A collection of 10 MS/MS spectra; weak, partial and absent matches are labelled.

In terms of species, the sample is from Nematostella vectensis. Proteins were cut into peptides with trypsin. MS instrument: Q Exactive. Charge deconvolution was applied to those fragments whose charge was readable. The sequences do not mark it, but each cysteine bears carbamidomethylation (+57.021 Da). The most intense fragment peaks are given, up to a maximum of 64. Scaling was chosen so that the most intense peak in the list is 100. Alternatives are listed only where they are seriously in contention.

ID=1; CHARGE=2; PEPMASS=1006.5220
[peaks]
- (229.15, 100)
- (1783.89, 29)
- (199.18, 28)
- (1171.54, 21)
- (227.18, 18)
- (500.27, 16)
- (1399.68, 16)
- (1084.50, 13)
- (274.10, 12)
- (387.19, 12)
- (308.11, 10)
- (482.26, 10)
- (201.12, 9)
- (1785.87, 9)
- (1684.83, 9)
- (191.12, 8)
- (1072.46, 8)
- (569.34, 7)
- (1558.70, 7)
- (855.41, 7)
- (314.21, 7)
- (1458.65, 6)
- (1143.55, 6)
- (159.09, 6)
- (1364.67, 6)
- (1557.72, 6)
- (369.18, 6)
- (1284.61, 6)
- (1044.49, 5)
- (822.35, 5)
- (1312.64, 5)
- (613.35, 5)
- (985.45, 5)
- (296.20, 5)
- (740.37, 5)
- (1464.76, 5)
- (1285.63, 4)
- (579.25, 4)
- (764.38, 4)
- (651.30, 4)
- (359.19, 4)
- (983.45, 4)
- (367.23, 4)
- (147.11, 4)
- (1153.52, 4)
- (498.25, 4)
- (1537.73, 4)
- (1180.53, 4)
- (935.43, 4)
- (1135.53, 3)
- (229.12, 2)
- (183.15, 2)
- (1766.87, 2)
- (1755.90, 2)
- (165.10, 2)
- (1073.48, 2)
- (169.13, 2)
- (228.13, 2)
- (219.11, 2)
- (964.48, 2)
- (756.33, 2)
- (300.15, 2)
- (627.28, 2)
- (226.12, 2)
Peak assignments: 229.15 y(2), 1312.64 y(11), 1399.68 y(12), 1785.87 y(16), 227.18 b(2), 314.21 b(3), 500.27 b(5), 613.35 b(6), 1537.73 b(14), 1684.83 b(15), 1783.89 b(16), 296.20 b(3)-H2O, 367.23 b(4)-H2O, 482.26 b(5)-H2O, 1766.87 b(16)-NH3, 199.18 a(2), 1755.90 a(16), 201.12 internal-IS, 229.12 internal-DL, 274.10 internal-SAD, 387.19 internal-ISAD, 498.25 internal-NHFV
Interpretation: LISADLSTQDLENHFVPL [0.90]
Error: +1.6 ppm
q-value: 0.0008

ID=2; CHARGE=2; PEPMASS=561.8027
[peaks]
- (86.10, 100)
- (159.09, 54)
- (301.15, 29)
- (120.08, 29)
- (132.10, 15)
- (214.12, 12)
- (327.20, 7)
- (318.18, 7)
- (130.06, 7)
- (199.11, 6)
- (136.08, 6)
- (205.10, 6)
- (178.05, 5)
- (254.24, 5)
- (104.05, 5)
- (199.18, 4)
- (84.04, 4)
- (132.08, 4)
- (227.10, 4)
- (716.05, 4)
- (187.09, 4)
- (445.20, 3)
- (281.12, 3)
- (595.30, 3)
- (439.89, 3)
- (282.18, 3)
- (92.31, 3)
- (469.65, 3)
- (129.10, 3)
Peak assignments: 132.10 y(1), 205.10 b(2), 318.18 b(3), 595.30 b(6), 187.09 b(2)-H2O, 86.10 imm. L/I, 120.08 imm. F, 136.08 imm. Y, 159.09 imm. W
Interpretation: FGLGYGPIWL [0.50]

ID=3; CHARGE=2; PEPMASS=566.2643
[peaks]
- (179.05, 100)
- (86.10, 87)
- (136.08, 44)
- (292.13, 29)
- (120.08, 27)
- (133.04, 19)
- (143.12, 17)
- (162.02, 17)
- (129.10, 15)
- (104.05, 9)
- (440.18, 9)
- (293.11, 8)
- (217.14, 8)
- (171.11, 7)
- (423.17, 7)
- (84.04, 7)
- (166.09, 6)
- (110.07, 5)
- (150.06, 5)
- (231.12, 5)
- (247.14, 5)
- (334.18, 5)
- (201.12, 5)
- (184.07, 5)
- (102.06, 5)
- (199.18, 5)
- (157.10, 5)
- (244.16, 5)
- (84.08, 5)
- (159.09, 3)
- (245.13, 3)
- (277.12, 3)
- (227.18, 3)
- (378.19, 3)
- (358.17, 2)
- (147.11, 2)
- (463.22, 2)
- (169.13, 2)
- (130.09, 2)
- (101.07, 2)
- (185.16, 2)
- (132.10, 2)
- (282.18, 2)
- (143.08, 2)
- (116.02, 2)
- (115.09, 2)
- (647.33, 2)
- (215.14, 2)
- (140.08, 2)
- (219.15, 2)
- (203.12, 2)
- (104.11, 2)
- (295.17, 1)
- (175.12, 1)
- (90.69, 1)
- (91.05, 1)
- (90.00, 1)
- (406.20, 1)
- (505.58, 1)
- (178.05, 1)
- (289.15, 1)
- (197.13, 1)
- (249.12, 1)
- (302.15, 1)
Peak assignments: 179.05 y(1), 292.13 y(2), 423.17 y(3), 171.11 b(2), 334.18 b(3), 463.22 b(4), 143.12 a(2), 203.12 internal-VM-CO, 217.14 internal-ML-CO, 219.15 internal-FV-CO, 231.12 internal-VM, 245.13 internal-ML, 247.14 internal-FV, 249.12 internal-EF-CO, 277.12 internal-EF, 378.19 internal-FVM, 440.18 internal-YEF, 84.04 imm. E-H2O, 86.10 imm. L/I, 102.06 imm. E, 104.05 imm. M, 120.08 imm. F, 133.04 imm. C(cam), 136.08 imm. Y
Interpretation: GLYEFVMLC [0.98]
Error: +0.0 ppm
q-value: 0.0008

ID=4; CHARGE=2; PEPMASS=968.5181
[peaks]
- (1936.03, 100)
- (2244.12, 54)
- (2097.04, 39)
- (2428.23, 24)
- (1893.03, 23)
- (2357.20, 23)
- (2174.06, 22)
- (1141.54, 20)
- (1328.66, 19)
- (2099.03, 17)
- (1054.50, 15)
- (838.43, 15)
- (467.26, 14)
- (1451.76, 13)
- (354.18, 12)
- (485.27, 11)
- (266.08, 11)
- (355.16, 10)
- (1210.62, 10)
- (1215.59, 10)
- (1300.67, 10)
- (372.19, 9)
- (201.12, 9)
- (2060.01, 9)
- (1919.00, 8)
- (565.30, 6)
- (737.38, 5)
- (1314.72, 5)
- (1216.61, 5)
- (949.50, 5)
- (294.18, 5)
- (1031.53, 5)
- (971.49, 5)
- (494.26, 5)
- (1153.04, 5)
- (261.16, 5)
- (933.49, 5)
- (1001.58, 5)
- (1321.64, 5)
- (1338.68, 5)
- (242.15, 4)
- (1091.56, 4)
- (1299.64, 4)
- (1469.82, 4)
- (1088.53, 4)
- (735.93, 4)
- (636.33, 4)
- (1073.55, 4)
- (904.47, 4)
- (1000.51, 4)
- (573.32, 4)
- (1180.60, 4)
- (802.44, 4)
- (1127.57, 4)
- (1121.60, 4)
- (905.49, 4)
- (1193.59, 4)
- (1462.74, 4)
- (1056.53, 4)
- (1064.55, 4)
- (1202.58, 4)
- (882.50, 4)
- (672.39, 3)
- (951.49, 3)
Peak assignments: 261.16 y(2), 802.44 y(7), 949.50 y(8), 1210.62 y(10), 1338.68 y(11), 1451.76 y(12), 372.19 b(3), 485.27 b(4), 838.43 b(14)^2, 1193.59 y(10)-NH3, 1321.64 y(11)-NH3, 354.18 b(3)-H2O, 355.16 b(3)-NH3, 467.26 b(4)-H2O, 1936.03 precursor
Interpretation: [+43.0058]-IQSLLQNFFNGKELNK [0.30]

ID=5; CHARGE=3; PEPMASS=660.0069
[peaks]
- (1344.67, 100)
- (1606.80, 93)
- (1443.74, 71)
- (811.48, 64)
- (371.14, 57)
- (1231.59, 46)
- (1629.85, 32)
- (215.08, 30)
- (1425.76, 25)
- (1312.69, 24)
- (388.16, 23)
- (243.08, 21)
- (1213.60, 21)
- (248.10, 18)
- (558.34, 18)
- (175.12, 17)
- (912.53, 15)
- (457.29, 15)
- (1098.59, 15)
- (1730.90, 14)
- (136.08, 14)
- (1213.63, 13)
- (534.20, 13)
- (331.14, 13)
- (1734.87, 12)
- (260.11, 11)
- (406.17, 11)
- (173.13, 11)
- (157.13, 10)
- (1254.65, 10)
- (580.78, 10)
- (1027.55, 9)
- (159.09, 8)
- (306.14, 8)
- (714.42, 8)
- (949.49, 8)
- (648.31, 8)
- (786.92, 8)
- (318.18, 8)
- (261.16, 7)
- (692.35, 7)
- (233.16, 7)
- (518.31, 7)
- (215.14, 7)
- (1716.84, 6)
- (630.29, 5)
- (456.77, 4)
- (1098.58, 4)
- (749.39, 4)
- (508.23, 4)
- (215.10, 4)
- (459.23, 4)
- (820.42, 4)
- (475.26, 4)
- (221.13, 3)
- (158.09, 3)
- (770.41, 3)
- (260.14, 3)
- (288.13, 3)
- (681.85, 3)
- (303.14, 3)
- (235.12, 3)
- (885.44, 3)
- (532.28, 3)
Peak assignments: 457.29 y(4), 558.34 y(5), 714.42 y(7), 811.48 y(8), 912.53 y(9), 456.77 y(9)^2, 1027.55 y(10), 1098.59 y(11), 1213.63 y(12), 1312.69 y(13), 1425.76 y(14), 786.92 y(15)^2, 1629.85 y(16), 1730.90 y(17), 248.10 b(2), 406.17 b(4), 331.14 b(3)-H2O, 388.16 b(4)-H2O, 648.31 b(6)-H2O, 288.13 internal-FTG-H2O, 306.14 internal-FTG, 318.18 internal-GFI
Interpretation: [+43.0058]-GFTGFIVDADTPGVTPGRK [0.80]

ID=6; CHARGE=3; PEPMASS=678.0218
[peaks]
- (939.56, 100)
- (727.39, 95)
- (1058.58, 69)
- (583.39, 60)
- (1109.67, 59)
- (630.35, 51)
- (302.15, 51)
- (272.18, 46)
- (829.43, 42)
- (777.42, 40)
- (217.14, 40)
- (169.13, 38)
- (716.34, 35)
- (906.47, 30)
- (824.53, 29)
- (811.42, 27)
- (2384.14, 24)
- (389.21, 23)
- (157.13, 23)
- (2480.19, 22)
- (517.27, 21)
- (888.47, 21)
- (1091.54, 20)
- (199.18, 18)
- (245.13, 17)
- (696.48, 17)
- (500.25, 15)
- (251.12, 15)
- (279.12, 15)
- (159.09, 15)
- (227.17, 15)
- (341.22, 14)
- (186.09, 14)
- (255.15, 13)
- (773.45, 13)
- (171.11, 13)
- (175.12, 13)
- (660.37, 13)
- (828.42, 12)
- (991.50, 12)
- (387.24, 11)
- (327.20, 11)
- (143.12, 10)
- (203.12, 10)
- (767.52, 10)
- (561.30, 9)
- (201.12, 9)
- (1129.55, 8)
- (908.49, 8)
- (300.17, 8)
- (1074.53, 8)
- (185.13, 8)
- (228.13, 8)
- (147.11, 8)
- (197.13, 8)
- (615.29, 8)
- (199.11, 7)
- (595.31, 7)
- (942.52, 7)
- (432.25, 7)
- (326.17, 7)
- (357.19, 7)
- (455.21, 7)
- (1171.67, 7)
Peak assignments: 175.12 y(1), 727.39 y(6), 991.50 y(8), 227.17 b(2), 341.22 b(3), 811.42 y(7)-NH3, 199.18 a(2)
Interpretation: IINLPVEEMYTPPMNIR as its M+2 isotope [0.90]
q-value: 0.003

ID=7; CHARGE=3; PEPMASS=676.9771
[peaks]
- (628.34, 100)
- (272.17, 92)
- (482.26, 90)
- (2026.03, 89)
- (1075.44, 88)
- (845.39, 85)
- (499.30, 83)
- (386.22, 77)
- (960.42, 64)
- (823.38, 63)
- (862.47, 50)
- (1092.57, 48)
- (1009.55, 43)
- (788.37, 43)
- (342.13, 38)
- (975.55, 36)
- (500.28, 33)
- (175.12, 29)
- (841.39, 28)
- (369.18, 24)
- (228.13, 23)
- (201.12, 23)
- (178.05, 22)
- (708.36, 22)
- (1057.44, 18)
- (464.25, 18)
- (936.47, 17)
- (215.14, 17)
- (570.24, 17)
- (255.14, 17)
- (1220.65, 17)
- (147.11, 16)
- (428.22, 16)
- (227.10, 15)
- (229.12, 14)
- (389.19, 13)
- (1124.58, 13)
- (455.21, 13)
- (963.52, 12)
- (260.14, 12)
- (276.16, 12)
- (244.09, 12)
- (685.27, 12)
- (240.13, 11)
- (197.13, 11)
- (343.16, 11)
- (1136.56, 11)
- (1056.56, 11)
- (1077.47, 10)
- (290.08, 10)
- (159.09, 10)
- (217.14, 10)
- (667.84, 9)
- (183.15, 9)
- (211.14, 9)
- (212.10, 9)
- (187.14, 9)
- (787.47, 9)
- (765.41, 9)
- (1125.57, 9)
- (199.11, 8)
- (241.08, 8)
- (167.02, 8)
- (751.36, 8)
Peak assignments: 175.12 y(1), 272.17 y(2), 386.22 y(3), 499.30 y(4), 628.34 y(5), 788.37 y(6), 845.39 y(7), 960.42 y(8), 1075.44 y(9), 500.28 b(4), 841.39 b(7), 255.14 y(2)-NH3, 1057.44 y(9)-H2O, 241.08 b(2)-H2O, 369.18 b(3)-H2O, 482.26 b(4)-H2O, 708.36 b(6)-H2O, 823.38 b(7)-H2O, 936.47 b(8)-H2O, 183.15 internal-LP-CO, 199.11 internal-PE-CO, 201.12 internal-DI-CO, 211.14 internal-LP, 212.10 internal-NP, 227.10 internal-PE, 228.13 internal-IN, 229.12 internal-DI, 290.08 internal-CE, 342.13 internal-PED, 455.21 internal-LPED, 570.24 internal-PEDID, 685.27 internal-PEDIDD
Interpretation: EEKLPEDIDDGCEINPR [0.99]
Error: -0.6 ppm
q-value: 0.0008

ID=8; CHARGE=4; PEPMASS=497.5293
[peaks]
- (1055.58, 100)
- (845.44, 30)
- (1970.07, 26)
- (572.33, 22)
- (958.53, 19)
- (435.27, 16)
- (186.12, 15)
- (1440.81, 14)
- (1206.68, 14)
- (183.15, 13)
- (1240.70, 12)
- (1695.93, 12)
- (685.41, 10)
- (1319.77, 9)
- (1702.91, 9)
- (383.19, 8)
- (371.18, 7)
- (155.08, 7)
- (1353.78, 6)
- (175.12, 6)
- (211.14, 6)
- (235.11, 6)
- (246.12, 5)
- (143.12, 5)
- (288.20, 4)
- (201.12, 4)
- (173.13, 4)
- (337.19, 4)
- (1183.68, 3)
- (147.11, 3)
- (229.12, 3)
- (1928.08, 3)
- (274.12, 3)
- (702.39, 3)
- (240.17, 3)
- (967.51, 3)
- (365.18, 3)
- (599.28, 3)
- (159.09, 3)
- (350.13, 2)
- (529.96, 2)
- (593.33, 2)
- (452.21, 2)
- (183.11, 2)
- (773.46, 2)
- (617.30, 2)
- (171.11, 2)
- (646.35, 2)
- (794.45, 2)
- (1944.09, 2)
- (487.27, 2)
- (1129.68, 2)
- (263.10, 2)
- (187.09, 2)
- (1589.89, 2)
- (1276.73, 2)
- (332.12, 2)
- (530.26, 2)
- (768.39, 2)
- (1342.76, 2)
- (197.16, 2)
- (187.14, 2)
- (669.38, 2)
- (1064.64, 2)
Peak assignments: 175.12 y(1), 288.20 y(2), 435.27 y(3), 572.33 y(4), 685.41 y(5), 845.44 y(6), 958.53 y(7), 1055.58 y(8), 1183.68 y(9), 1240.70 y(10), 1353.78 y(11), 1440.81 y(12), 529.96 y(13)^3, 1702.91 y(14), 383.19 b(3)-NH3, 530.26 b(4)-NH3, 617.30 b(5)-NH3, 143.12 internal-LG-CO, 171.11 internal-LG, 173.13 internal-SL-CO, 183.11 internal-SL-H2O, 183.15 internal-PL-CO, 186.12 internal-GK, 201.12 internal-SL, 211.14 internal-PL, 229.12 internal-LD, 235.11 internal-FS, 246.12 internal-LC-CO, 263.10 internal-DF, 274.12 internal-LC, 332.12 internal-DFS-H2O, 350.13 internal-DFS, 371.18 internal-PLC
Interpretation: [+43.0058]-KLDFSLGKPLCLHFLR [0.90]
Error: +0.4 ppm
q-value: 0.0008

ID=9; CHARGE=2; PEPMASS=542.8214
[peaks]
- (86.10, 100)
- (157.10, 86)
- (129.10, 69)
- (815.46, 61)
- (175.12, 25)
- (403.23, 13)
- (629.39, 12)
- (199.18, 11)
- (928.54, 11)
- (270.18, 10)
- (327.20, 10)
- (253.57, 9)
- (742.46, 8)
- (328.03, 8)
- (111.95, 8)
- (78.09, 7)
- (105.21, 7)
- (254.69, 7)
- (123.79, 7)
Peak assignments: 175.12 y(1), 403.23 y(3), 629.39 y(5), 815.46 y(7), 928.54 y(8), 157.10 b(1), 270.18 b(2), 327.20 b(3), 129.10 a(1), 86.10 imm. L/I
Interpretation: [+43.0058]-LLGELLLDR [0.90]
Error: -0.5 ppm
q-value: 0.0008

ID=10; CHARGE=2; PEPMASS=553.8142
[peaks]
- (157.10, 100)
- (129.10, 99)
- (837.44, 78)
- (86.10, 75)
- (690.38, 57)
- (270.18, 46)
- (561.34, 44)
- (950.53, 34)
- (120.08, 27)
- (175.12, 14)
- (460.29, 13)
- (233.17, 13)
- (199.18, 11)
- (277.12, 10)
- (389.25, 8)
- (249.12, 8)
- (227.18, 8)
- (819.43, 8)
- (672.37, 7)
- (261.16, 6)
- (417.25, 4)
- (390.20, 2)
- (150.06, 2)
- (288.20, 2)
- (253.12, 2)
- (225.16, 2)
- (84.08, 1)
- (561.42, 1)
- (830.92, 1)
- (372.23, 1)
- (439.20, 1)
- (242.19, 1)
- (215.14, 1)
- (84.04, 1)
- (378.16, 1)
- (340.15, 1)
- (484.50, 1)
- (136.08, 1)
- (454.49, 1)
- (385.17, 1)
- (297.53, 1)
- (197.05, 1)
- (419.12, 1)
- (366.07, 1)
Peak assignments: 175.12 y(1), 288.20 y(2), 389.25 y(3), 460.29 y(4), 561.34 y(5), 690.38 y(6), 837.44 y(7), 950.53 y(8), 157.10 b(1), 270.18 b(2), 417.25 b(3), 372.23 y(3)-NH3, 672.37 y(6)-H2O, 129.10 a(1), 242.19 a(2), 215.14 internal-TL, 233.17 internal-LF-CO, 249.12 internal-FE-CO, 261.16 internal-LF, 277.12 internal-FE, 378.16 internal-FET, 390.20 internal-LFE, 84.04 imm. E-H2O, 86.10 imm. L/I, 120.08 imm. F
Interpretation: [+43.0058]-ILFETATLR [0.90]
Error: +0.6 ppm
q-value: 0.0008